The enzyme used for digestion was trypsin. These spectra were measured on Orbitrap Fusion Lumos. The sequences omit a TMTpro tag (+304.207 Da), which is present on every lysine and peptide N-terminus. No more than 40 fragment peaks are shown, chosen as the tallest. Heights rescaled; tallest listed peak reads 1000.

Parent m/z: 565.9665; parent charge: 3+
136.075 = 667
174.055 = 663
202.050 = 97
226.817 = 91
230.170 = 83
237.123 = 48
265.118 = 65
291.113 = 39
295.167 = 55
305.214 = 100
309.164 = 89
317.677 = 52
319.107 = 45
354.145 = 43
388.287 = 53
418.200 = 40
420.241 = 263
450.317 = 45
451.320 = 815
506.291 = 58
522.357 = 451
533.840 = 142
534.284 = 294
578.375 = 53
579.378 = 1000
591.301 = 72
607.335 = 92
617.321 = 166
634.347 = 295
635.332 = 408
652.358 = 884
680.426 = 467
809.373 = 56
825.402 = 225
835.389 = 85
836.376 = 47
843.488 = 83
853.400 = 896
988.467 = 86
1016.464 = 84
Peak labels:
451.320	y1 +K
522.357	y2 +A
579.378	y3 +G
680.426	y4 +T
843.488	y5 +Y
420.241	b1 +D
534.284	b2 +N
635.332	b3 +T
853.400	b4 +W(+31.99)
1016.464	b5 +Y
617.321	b3-H2O
835.389	b4-H2O
836.376	b4-NH3
506.291	a2
607.335	a3
825.402	a4
988.467	a5
237.123	internal-YT-CO
265.118	internal-YT
136.075	imm Y
305.214	cleaved tag
Hits:
  DNTW(+31.99)YTGAK: good, 90%
Mods: dioxidation on W4; Formula: C63[13C]14H116N14[15N]4O24; Calculated monoisotopic mass: 1694.8761 Da; Precursor mass error: +0.9 ppm; Explained intensity: 69%; Bonds covered: 8 of 8; Precursor neutral mass: 1694.878 Da